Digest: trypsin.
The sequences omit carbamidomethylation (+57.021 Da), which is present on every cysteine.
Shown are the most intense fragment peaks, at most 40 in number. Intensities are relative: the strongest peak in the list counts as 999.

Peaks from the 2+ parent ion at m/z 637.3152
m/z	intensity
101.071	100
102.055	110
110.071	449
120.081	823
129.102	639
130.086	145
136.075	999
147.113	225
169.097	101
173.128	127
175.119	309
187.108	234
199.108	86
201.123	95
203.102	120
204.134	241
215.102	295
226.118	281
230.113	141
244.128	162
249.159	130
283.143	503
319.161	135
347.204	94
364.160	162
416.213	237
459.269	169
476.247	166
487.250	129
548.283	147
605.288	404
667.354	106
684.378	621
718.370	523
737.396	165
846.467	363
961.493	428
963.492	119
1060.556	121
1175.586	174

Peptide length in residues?
11 residues.

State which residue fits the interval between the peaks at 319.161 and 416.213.
The step is 97.052; proline (P) has residue mass 97.053 and matches it.

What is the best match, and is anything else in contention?
1. YFPEHIAPN(+0.98)GK (prob. 98%)

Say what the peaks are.
y(1) at 147.113, y(2) at 204.134, y(3) at 319.161, y(4) at 416.213, y(5) at 487.250, y(5)++ at 244.128, y(7) at 737.396, y(9) at 963.492, y(1)-H2O at 129.102, y(1)-NH3 at 130.086, y(2)-NH3 at 187.108, a(2) at 283.143, internal-AP at 169.097, internal-PEH at 364.160, internal-PEHIA at 548.283, Imm-E at 102.055, Imm-H at 110.071, Imm-F at 120.081, Imm-Y at 136.075

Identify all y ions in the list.
y1, y2, y3, y4, y5, y7 and y9.

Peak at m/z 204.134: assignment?
At m/z 204.134: y(2), corresponding to the last 2 residues (GK), charge 1+.